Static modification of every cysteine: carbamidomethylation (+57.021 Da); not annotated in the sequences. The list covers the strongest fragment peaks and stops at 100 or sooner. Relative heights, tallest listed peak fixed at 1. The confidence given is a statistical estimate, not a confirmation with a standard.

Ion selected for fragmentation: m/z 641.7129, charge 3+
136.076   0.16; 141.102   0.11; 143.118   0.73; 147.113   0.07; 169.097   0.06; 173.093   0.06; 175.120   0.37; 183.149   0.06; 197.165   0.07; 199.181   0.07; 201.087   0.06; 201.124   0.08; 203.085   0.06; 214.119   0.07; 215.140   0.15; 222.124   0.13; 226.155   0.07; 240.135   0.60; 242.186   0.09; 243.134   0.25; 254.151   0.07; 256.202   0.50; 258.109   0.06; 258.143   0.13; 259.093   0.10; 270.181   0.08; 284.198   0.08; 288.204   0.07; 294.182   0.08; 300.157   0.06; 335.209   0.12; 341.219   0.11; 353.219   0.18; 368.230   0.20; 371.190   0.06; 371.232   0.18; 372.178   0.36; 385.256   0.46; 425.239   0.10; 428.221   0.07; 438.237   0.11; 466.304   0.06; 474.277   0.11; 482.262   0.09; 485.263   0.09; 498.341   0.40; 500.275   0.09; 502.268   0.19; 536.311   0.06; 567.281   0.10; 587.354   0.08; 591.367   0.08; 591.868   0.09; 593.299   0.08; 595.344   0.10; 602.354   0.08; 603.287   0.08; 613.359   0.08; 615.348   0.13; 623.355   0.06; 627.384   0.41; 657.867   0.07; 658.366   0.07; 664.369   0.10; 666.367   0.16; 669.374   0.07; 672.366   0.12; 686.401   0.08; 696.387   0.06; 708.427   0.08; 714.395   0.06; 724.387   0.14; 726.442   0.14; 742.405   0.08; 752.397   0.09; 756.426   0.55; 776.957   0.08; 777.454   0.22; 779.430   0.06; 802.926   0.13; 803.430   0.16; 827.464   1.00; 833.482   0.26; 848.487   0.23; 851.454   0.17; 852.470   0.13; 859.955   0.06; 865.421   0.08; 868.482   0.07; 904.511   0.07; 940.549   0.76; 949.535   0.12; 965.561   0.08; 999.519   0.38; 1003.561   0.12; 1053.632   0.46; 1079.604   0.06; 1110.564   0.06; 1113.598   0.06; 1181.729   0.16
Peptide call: EKLEEIKLLAEELPLR
Match probability: 0.98
Modified residues: none
Formula: C87H151N21O27
Monoisotopic mass: 1922.1088 Da
Precursor error: +4.2 ppm
Neutral mass: 1922.117 Da
Residues whose order the peaks leave open: E1-K2, E5-I6
Interpreted peaks:
173.09,int(AE-CO)
175.12,y1
201.09,int(AE)
215.14,int(LE-CO)
240.14,b2-H2O
242.19,int(KL)
243.13,int(LE)
258.14,b2
259.09,int(EE)
288.20,y2
353.22,b3-H2O
368.23,y3-NH3
371.23,b3
372.18,int(LEE)
385.26,y3
482.26,b4-H2O
485.26,int(LEEI)
498.34,y4
500.28,b4
591.37,y10^2
591.87,y10^2 isotope
627.38,y5
724.39,b6-H2O
742.41,b6
756.43,y6
776.96,y13^2
827.46,y7
940.55,y8
965.56,b8-H2O
1053.63,y9
1181.73,y10

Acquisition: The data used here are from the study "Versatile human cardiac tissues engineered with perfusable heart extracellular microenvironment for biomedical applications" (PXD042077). Derived from Sus scrofa domesticus. Porcine hearts decellularized and processed to ECM hydrogel; bottom-up proteomics digestion; LC-MS/MS on Q Exactive HF. Sample conditions: material: decellularized heart extracellular matrix hydrogel. Digest: trypsin. Instrument and fragmentation method: Q Exactive HF, HCD.